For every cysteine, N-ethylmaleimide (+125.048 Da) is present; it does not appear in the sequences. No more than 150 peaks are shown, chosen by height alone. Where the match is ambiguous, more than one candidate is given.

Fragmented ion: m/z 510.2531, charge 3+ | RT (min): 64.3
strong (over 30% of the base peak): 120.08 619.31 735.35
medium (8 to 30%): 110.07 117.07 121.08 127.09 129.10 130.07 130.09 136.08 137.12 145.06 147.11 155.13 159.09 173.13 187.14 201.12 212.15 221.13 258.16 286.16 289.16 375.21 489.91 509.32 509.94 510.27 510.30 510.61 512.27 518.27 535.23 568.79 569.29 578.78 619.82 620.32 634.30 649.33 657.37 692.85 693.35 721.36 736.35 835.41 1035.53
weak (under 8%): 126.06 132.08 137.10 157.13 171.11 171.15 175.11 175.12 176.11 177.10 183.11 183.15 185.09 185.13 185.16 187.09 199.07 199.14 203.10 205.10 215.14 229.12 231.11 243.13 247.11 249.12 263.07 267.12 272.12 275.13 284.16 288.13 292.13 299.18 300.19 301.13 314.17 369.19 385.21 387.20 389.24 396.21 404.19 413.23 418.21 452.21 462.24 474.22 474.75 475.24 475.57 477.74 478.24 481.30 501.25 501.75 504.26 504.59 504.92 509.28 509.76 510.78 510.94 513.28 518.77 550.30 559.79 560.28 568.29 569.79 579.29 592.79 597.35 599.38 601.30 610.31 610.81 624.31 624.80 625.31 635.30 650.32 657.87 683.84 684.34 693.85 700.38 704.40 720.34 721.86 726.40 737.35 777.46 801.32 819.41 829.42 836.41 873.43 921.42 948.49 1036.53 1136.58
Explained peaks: 155.13 = y1 +K(+8), 212.15 = y2 +G, 375.21 = y3 +Y, 512.27 = y4 +H, 649.33 = y5 +H, 835.41 = y6 +W, 418.21 = y6^2+, 948.49 = y7 +I, 474.75 = y7^2+, 1035.53 = y8 +S, 518.27 = y8^2+, 1136.58 = y9 +T, 568.79 = y9^2+, 619.31 = y10^2+ +T, 692.85 = y11^2+ +F, 462.24 = y11^3+, 721.36 = y12^2+ +G, 145.06 = b2 +SG, 292.13 = b3 +F, 137.12 = y1-H2O, 559.79 = y9-H2O^2+, 610.31 = y10-H2O^2+, 683.84 = y11-H2O^2+, 117.07 = a2, 173.13 = int. SI-CO, 175.11 = int. TT-CO, 177.10 = int. GF-CO, 183.11 = int. SI-H2O, 185.09 = int. TT-H2O, 201.12 = int. SI, 203.10 = int. TT, 205.10 = int. GF, 221.13 = int. FT-CO, 231.11 = int. FT-H2O, 249.12 = int. FT, 275.13 = int. HH, 301.13 = int. HY, 369.19 = int. SIW-H2O, 387.20 = int. SIW, 110.07 = immonium H, 120.08 = immonium F, 136.08 = immonium Y, 159.09 = immonium W, 121.08 = immonium F M+1, 513.28 = y4 M+1, 518.77 = y8^2+ M+1, 560.28 = y9-H2O^2+ M+1, 569.29 = y9^2+ M+1, 569.79 = y9^2+ M+2, 610.81 = y10-H2O^2+ M+1, 619.82 = y10^2+ M+1, 620.32 = y10^2+ M+2, 650.32 = y5 M+1, 684.34 = y11-H2O^2+ M+1, 693.35 = y11^2+ M+1, 693.85 = y11^2+ M+2, 721.86 = y12^2+ M+1, 836.41 = y6 M+1, 1036.53 = y8 M+1
Potential peptides: {"SGFTTSIWHHYGK(+8)": "99%"}
Modifications: a heavy SILAC label on K13 | Formula: C65[13C]6H97N17[15N]2O19 | Error: +1.6 ppm | Bonds covered: 12 of 12 | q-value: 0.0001 | Neutral mass: 1527.737 Da | Residues whose order the peaks leave open: none

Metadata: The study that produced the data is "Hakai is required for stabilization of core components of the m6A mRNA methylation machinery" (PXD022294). This one is from Drosophila melanogaster. For digestion, trypsin was used. Data were collected with HCD fragmentation on Q Exactive Plus.